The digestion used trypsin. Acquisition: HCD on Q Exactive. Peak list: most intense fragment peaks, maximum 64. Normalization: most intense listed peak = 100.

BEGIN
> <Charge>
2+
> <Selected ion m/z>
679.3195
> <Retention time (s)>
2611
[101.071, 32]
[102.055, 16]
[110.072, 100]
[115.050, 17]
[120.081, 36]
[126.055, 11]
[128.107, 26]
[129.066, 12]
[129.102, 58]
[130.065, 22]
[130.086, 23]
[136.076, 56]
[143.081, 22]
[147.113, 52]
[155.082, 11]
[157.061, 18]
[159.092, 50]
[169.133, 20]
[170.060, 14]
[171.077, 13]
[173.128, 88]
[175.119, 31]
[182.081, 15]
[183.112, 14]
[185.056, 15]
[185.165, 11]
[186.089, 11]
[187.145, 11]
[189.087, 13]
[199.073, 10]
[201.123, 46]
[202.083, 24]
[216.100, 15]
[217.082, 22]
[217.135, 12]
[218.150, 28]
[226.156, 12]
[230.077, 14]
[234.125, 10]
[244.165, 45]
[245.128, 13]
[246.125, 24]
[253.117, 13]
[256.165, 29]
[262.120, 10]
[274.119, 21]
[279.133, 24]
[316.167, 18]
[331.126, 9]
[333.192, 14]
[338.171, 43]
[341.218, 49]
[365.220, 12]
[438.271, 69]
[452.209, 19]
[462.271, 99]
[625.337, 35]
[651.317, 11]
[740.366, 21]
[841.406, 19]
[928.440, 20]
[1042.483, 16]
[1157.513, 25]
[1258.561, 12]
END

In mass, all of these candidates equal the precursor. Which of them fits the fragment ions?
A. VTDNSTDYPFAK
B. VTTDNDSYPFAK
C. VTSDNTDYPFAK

Answer: A
b and y ions matched to peaks: 12 for A, 8 for B and 10 for C.

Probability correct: 0.99
Matched peaks: 120.081 = F immonium | 129.102 = y1-H2O | 130.086 = y1-NH3 | 136.076 = Y immonium | 147.113 = y1 | 173.128 = a2 | 183.112 = b2-H2O | 201.123 = b2 | 218.150 = y2 | 316.167 = internal-PFA | 331.126 = internal-TDN | 365.220 = y3 | 462.271 = y4 | 625.337 = y5 | 740.366 = y6 | 841.406 = y7 | 928.440 = y8 | 1042.483 = y9 | 1157.513 = y10 | 1258.561 = y11